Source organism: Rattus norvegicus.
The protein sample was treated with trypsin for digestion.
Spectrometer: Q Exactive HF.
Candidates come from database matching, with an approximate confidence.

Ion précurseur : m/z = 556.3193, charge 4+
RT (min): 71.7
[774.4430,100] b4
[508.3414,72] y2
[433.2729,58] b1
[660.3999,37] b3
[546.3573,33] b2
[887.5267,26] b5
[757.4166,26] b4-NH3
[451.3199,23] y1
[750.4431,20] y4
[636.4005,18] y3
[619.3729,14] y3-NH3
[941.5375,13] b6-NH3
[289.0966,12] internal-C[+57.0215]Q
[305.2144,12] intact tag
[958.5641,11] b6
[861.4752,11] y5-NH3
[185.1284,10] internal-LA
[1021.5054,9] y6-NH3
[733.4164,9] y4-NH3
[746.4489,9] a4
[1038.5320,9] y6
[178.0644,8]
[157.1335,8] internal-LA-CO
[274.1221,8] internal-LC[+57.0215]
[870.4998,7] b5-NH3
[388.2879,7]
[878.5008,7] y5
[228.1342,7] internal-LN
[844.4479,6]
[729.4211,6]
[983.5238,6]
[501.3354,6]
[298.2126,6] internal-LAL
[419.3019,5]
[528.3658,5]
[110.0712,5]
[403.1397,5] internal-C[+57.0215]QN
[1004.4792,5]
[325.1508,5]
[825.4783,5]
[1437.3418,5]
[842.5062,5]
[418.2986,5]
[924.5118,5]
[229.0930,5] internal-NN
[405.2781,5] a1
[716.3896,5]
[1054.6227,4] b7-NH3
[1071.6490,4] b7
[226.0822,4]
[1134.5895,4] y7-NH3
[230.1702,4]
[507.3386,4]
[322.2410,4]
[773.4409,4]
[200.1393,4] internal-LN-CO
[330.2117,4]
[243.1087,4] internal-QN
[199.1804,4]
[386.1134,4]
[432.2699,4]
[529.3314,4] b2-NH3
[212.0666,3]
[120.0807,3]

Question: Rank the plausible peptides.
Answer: [+304.2071]-QLNNLALLC[+57.0215]QNQGK[+304.2071]
Match probability: 0.99

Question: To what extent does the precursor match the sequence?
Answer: Error in ppm: -0.8 (calculated m/z 556.3197).